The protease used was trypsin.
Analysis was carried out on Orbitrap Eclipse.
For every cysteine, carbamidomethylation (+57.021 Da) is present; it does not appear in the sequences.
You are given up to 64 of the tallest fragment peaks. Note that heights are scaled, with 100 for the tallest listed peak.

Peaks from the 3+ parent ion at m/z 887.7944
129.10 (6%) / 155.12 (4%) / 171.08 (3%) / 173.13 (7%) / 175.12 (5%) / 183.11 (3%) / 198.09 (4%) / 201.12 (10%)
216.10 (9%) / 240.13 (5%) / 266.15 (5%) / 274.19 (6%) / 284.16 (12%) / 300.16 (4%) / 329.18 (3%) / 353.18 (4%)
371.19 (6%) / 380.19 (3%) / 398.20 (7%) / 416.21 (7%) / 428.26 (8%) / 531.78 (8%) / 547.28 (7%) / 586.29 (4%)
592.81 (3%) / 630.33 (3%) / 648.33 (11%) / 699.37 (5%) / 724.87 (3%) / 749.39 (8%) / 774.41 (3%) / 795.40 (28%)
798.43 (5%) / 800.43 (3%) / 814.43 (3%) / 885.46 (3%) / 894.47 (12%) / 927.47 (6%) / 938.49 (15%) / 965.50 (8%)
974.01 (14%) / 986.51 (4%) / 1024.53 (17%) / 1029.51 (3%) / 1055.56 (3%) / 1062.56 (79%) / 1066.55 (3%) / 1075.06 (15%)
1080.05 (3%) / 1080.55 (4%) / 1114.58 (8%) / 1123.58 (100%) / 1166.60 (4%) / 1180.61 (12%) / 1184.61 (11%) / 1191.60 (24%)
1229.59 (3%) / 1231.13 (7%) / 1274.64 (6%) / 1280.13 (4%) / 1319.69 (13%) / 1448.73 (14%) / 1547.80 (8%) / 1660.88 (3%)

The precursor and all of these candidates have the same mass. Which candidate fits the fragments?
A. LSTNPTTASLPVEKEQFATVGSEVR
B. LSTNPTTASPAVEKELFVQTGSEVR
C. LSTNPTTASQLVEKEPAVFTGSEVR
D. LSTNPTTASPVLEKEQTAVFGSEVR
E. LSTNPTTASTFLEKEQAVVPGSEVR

C, i.e. LSTNPTTASQLVEKEPAVFTGSEVR.

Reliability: 99%
Peak annotations:
173.13: a2
175.12: y1
183.11: b2-H2O
198.09: internal TN-H2O
201.12: b2
216.10: internal TN
274.19: y2
284.16: b3-H2O
300.16: internal PTT
329.18: internal SQL
371.19: internal PTTA
398.20: y7++
416.21: b4
531.78: y10++
547.28: y5
586.29: internal PTTASQ
648.33: y6
724.87: y13++
774.41: y14++
795.40: y7
894.47: y8
938.49: y17++
965.50: y9
974.01: y18++
1024.53: y19++
1062.56: y10
1066.55: y20-NH3++
1075.06: y20++
1114.58: b11
1123.58: y21++
1180.61: y22++
1191.60: y11
1231.13: y23++
1274.64: y24++
1319.69: y12
1448.73: y13
1547.80: y14
1660.88: y15